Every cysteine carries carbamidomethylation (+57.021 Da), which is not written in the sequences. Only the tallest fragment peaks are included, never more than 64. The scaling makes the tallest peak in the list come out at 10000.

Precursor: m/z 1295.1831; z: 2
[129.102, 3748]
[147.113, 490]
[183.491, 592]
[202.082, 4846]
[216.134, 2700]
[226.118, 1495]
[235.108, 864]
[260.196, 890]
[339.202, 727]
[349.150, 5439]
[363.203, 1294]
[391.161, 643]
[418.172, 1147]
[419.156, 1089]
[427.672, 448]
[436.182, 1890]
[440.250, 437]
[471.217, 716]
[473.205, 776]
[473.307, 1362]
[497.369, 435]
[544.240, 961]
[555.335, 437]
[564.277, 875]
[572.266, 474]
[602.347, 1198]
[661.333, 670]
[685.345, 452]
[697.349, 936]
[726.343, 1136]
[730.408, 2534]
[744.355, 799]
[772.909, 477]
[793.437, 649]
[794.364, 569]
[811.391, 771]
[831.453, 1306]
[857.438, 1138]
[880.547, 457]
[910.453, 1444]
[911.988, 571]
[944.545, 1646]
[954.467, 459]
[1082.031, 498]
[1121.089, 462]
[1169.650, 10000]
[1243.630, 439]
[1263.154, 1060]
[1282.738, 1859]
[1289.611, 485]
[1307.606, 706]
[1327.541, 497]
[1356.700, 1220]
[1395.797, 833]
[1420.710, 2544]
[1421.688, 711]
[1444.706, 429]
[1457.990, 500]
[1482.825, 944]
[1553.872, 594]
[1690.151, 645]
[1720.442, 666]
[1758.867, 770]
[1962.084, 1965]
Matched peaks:
  1169.65 y11
  349.15 b3
  202.08 b2
  129.10 y1-H2O
  216.13 internal SK
  1420.71 b13
  730.41 y7
  1962.08 y19-CH4SO
  436.18 b4
  1282.74 y12
  944.55 y9
  226.12 internal PQ
  473.31 y4
  831.45 y8
  363.20 internal FSK
  602.35 y5
  418.17 b4-H2O
  419.16 b4-NH3
  544.24 internal PDLM[Oxidation]A
  260.20 y2
  564.28 b5
  235.11 internal FS
  1395.80 y13
  473.21 internal PDLM[Oxidation]
  339.20 internal LPQ
  661.33 b6
  1553.87 y15
  147.11 y1
  1289.61 b12-H2O
  1243.63 b12-CH4SO
  440.25 internal PQLT
Candidates, best first:
1. SNFSKPDLM[Oxidation]ASLLPQLTGAENVLK [99%]
Modified residues: oxidation on M9
Formula: C114H189N29O37S
Calculated mass: 2588.3520 Da
Explained intensity: 72%
Cleavages seen: 16 of 23
Species: Homo sapiens

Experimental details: The sample comes from Homo sapiens. The sample: clinical group: histologically normal; time: adult; material: B cells; extract: basic reversed-phase peptide fractionation; method: basic reversed-phase fractionation, LTQ Orbitrap Elite; fraction: 09. The peptides result from digestion with trypsin. Fragmentation by HCD.